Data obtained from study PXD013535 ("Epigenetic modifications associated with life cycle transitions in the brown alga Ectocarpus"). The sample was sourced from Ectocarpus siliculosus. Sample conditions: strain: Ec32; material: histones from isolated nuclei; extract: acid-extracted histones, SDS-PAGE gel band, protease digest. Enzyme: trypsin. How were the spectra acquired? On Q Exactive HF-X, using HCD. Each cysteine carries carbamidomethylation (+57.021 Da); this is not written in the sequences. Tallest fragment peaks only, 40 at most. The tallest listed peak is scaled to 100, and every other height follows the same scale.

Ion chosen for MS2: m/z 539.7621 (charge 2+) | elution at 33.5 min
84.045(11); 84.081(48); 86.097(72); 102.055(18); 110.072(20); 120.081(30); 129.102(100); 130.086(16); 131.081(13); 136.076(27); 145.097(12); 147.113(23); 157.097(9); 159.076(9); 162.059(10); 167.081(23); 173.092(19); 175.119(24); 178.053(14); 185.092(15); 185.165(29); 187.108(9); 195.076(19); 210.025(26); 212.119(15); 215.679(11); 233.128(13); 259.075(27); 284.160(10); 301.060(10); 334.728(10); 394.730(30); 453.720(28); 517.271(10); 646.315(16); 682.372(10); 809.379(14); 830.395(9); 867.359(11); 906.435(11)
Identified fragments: 175.119 is y1 | 517.271 is y4 | 646.315 is y5 | 809.379 is y6 | 906.435 is y7 | 453.720 is y7^2 | 173.092 is b2 | 145.097 is a2 | 84.045 is immonium E-H2O | 86.097 is immonium L/I | 102.055 is immonium E | 136.076 is immonium Y
Assignment: ATPYEDNLR
P(correct): 0.98
Elemental formula: C46H71N13O17 | Theoretical neutral mass: 1077.5091 Da | Precursor mass error: +0.5 ppm | Explained intensity: 32% | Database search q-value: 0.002 | Source protein: E2 ubiquitin-conjugating enzyme (Esi_0007_0052, D8LS01) | Taxon: Ectocarpus siliculosus | Measured neutral mass: 1077.510 Da